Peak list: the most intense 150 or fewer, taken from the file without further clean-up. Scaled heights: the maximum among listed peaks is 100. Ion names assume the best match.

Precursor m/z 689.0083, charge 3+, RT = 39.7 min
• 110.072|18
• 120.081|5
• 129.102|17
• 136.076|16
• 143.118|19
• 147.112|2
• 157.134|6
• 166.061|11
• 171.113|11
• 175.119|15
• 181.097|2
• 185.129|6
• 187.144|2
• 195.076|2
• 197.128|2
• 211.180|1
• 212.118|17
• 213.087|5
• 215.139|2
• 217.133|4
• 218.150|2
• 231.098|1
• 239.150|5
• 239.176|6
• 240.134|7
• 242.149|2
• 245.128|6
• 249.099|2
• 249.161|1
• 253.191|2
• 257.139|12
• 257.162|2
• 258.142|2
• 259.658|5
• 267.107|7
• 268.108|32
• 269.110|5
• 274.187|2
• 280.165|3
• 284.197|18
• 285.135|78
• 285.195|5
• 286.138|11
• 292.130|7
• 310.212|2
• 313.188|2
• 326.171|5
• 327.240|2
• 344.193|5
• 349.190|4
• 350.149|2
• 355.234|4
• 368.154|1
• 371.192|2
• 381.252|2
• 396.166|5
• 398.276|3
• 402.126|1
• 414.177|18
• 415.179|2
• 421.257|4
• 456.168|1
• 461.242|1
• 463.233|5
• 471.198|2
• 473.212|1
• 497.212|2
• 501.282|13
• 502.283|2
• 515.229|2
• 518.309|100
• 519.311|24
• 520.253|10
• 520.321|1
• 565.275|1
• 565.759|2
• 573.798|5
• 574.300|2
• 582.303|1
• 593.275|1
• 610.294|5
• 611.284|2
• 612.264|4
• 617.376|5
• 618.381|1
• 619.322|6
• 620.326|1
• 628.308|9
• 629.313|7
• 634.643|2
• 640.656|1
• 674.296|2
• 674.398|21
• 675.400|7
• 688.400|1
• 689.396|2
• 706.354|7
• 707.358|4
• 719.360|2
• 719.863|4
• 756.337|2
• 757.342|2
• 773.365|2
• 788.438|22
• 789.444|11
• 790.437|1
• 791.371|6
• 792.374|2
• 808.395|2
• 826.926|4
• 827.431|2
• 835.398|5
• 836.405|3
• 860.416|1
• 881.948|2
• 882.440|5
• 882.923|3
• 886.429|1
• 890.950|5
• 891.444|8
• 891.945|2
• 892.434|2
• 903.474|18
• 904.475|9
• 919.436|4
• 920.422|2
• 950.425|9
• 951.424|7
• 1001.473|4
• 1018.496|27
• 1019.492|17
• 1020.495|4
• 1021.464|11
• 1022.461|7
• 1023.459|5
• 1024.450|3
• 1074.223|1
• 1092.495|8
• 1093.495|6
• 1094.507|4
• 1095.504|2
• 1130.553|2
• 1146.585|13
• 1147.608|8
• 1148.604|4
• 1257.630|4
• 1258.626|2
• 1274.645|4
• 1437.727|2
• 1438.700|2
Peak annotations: 110.07: Imm-H, 120.08: Imm-F, 136.08: Imm-Y, 175.12: y1, 187.14: int TL-CO, 197.13: int VP, 213.09: int ET-H2O, 215.14: int TL, 217.13: int PF-CO, 231.10: int ET, 245.13: int PF, 249.10: int HE-H2O, 257.14: a2, 257.16: y2-NH3, 258.14: a2 isotope, 259.66: y4(2+), 267.11: int HE, 274.19: y2, 285.14: b2, 286.14: b2 isotope, 292.13: int YQ, 368.15: int HET, 396.17: b3-H2O, 402.13: int DDNG, 414.18: b3, 415.18: b3 isotope, 421.26: y3, 497.21: b4-H2O, 501.28: y4-NH3, 502.28: y4-NH3 isotope, 515.23: b4, 518.31: y4, 519.31: y4 isotope, 573.80: y10(2+), 574.30: y10(2+) isotope, 610.29: b5-H2O, 617.38: y5, 618.38: y5 isotope, 628.31: b5, 629.31: b5 isotope, 674.40: y6, 675.40: y6 isotope, 719.36: y12(2+), 773.37: b6-H2O, 788.44: y7, 789.44: y7 isotope, 791.37: b6, 792.37: b6 isotope, 881.95: y15-H2O(2+), 882.44: y15-NH3(2+), 890.95: y15(2+), 891.44: y15(2+) isotope, 891.95: y15(2+) 2nd isotope, 903.47: y8, 904.48: y8 isotope, 919.44: b7, 1001.47: y9-NH3, 1018.50: y9, 1019.49: y9 isotope, 1020.50: y9 2nd isotope, 1146.59: y10, 1257.63: y11-NH3, 1258.63: y11-NH3 isotope, 1274.65: y11
Best hit: FHETLYQKDDNGVPFVR (0.99)
Modified residues: none | Theoretical neutral mass: 2064.0065 Da | Precursor mass error: -1.7 ppm | Backbone bonds with an ion: 15 of 16 | Taxon: Homo sapiens | Neutral mass: 2064.003 Da | Order not fixed by the main ion series: F1-H2

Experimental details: The sample was obtained from Homo sapiens. Fragmentation = HCD.